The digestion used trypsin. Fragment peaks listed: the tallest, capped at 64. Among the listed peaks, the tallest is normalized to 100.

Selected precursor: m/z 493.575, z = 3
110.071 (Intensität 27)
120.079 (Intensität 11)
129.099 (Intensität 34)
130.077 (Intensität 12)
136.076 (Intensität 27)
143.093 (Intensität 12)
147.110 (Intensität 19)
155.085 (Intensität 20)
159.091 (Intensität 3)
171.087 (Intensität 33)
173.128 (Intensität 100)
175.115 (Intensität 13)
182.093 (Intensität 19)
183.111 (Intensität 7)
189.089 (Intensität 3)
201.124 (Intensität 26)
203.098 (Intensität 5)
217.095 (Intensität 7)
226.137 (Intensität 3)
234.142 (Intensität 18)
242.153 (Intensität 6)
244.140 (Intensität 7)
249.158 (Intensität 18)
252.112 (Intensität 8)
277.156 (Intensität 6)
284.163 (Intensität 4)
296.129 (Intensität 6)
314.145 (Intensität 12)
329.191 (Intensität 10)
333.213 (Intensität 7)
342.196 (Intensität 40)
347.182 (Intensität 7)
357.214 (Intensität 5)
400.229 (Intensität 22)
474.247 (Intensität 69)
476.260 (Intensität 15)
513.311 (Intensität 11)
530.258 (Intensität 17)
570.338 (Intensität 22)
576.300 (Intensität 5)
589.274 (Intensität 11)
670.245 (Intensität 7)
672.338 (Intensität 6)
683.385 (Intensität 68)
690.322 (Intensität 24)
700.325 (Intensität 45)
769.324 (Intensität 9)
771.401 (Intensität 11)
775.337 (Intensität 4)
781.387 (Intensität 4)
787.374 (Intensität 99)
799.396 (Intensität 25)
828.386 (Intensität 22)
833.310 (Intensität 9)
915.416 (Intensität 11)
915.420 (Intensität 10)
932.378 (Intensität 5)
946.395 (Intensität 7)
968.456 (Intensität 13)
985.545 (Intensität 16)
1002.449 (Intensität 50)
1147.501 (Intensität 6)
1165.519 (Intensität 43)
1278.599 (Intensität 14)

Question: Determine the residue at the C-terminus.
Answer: That is lysine (K).

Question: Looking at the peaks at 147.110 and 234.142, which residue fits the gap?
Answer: The spacing comes out at 87.032. That corresponds to serine (S), residue mass 87.032.

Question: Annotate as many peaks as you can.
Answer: 147.11 is y1 +K, 234.14 is y2 +S, 333.21 is y3 +V, 576.30 is y5 +QD, 828.39 is y7 +HD, 915.42 is y8 +S, 1002.45 is y9 +S, 1165.52 is y10 +Y, 1278.60 is y11 +I, 201.12 is b2 +SL, 1147.50 is y10-H2O, 183.11 is b2-H2O, 173.13 is a2, 110.07 is imm(H), 136.08 is imm(Y)

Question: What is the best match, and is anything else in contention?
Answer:
1. SLIYSSHDQDVSK: 99%